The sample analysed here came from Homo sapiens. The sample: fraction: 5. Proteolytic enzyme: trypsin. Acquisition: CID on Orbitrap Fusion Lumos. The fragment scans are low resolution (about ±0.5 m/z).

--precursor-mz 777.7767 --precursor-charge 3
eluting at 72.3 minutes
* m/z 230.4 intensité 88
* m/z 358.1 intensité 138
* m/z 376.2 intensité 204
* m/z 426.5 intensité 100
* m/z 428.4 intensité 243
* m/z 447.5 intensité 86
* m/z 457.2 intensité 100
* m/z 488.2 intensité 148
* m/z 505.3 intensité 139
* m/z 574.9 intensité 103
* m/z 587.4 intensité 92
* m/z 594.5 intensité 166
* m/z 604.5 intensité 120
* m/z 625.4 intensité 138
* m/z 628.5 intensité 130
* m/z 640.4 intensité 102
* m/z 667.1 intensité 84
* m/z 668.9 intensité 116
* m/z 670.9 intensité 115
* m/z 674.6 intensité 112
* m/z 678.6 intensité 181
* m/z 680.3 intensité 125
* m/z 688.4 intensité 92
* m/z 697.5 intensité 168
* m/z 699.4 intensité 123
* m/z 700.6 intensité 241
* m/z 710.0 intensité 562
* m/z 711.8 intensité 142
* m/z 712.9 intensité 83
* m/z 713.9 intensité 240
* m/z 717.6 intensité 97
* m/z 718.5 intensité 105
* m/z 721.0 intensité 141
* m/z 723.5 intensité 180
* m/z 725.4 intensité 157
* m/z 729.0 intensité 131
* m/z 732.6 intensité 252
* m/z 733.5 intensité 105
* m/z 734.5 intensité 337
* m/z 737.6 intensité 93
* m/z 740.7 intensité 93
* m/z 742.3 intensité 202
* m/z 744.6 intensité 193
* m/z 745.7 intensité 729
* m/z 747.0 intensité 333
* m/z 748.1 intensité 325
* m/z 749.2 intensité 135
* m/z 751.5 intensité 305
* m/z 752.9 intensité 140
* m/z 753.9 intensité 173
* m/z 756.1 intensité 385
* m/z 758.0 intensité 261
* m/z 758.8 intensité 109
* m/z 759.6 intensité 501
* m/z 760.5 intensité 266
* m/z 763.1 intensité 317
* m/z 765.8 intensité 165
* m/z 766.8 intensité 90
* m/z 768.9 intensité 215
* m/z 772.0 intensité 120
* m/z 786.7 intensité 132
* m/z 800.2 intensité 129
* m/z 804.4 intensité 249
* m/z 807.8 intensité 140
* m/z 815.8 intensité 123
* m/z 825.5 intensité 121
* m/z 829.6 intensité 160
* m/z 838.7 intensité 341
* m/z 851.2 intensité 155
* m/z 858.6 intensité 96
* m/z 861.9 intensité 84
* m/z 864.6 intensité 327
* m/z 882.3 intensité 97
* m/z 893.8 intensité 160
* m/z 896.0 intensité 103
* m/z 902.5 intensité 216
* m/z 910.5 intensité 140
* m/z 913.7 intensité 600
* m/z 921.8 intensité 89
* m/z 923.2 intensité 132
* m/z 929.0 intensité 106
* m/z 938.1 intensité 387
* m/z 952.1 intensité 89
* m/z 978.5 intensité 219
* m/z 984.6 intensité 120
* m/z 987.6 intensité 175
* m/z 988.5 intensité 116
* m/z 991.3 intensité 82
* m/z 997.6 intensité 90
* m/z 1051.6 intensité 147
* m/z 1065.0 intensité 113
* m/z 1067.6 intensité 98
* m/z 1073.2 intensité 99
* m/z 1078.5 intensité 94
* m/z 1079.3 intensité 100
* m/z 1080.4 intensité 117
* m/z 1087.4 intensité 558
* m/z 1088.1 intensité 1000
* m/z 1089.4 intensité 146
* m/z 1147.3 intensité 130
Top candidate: (+229.16)-QVAQQEAQRAQFLVEK(+229.16) - firm, 99%
Modifications: a TMT 6/10/11-plex tag on the N-terminus and a TMT 6/10/11-plex tag on K16
Molecular formula: C97[13C]8H173N27[15N]2O30
Explained intensity: 21%
Bond coverage: 11 of 15
Source protein: Prohibitin-2 (PHB2, Q99623)
Position in protein: 201-216
Residues whose order the peaks leave open: Q5-E6, Q8-Q11
Marked peaks: 913.7 b6 or b14^2+, 710.0 y10^2+, 938.1 y14^2+, 838.7 y12^2+, 734.5 b11^2+, 864.6 y5 or b13^2+, 902.5 y13^2+, 376.2 y1, 987.6 y15^2+, 505.3 y2, 604.5 y3, 984.6 b7, 772.0 precursor-18^3+, 674.6 y9^2+, 457.2 b2, 717.6 y4